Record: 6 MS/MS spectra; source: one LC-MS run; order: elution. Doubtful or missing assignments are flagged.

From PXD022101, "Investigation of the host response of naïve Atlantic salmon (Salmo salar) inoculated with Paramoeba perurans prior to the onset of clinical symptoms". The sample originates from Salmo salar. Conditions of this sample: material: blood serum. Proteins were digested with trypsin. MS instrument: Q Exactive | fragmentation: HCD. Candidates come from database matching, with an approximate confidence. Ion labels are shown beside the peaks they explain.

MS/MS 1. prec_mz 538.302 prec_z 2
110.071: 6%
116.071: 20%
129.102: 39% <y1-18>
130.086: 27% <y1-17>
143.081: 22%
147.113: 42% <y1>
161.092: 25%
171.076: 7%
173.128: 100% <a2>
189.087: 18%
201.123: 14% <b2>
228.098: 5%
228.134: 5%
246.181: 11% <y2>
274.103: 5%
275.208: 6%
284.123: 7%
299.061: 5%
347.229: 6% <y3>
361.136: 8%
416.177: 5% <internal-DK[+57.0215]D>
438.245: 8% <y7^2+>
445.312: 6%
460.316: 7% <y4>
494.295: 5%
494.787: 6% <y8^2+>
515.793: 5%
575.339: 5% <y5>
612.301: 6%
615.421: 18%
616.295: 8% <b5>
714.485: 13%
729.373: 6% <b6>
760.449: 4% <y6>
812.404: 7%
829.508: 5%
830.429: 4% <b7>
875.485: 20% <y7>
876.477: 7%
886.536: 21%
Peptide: SIDK[+57.0215]DLTVK
How sure: favoured, 75%
Also possible: none

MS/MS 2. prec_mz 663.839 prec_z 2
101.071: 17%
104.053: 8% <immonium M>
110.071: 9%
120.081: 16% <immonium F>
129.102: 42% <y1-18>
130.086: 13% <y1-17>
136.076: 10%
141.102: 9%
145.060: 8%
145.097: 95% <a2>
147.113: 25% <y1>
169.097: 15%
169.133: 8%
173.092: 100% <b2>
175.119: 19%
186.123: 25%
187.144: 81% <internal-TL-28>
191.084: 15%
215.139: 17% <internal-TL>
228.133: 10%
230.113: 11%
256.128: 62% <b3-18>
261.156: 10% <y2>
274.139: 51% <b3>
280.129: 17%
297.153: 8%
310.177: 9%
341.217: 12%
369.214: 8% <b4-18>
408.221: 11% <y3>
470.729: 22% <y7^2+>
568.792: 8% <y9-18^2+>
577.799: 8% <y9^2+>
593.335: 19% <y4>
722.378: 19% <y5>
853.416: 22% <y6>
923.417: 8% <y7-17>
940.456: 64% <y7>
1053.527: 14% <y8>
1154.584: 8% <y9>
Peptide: TATLSMEK[+57.0215]FNK
How sure: favoured, 75%
Also possible: none

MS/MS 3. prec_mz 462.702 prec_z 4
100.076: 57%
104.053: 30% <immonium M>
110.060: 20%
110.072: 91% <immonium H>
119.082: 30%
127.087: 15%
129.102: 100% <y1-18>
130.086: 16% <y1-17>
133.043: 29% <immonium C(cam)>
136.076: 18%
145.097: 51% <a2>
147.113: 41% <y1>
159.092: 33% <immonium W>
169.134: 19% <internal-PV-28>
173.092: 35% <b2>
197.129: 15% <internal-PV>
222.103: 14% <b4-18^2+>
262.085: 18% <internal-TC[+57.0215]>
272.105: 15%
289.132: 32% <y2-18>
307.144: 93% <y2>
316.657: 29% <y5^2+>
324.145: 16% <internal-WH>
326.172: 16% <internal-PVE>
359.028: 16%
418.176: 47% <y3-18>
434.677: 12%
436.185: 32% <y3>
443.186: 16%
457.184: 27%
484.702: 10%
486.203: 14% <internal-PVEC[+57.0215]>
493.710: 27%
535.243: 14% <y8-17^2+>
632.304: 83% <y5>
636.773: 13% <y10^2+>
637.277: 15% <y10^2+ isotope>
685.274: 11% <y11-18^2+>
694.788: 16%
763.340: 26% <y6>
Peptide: ATC[+57.0215]KN[+0.9840]GEWHMPVEC[+57.0215]K
How sure: probable, 90%
Also possible: none

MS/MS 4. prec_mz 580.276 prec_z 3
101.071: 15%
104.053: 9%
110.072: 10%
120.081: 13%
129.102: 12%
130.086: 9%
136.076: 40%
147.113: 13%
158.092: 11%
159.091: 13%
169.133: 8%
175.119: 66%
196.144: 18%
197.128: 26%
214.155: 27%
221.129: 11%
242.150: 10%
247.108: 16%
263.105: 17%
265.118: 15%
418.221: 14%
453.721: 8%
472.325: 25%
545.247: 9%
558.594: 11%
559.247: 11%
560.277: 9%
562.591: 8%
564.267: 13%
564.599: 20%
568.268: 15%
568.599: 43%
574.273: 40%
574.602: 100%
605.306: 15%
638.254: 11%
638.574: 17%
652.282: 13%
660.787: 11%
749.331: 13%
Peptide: unassigned

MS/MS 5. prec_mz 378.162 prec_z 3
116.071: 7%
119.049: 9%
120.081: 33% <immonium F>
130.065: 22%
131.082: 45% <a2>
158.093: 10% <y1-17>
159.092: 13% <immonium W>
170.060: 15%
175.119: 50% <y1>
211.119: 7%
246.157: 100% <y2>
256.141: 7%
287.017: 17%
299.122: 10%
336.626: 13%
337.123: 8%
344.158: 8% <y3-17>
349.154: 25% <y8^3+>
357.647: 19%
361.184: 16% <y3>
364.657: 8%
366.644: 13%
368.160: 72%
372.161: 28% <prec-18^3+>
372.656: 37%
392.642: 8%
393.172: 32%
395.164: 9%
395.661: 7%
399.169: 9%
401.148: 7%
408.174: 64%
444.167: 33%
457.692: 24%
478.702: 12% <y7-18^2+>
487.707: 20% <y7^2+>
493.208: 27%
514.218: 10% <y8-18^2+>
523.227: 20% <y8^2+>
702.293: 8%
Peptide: SAIEWFDAR and a calcium ion in place of two protons (+37.947 Da), position not fixed by the fragments
How sure: probable, 90%
Also possible: none

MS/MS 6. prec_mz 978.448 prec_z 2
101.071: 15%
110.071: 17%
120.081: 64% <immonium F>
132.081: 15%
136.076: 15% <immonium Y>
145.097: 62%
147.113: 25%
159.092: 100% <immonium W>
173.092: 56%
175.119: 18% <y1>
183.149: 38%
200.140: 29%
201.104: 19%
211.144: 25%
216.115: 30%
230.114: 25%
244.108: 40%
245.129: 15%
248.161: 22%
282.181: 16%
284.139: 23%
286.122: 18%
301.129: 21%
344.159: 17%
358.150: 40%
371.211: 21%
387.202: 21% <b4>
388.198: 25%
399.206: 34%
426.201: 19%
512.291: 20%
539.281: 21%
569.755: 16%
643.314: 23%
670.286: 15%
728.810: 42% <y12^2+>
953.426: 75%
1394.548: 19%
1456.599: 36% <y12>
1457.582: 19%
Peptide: AAFPIPWGC[+57.0215]SNYSGIC[+57.0215]R
How sure: uncertain, 55%
Also possible: none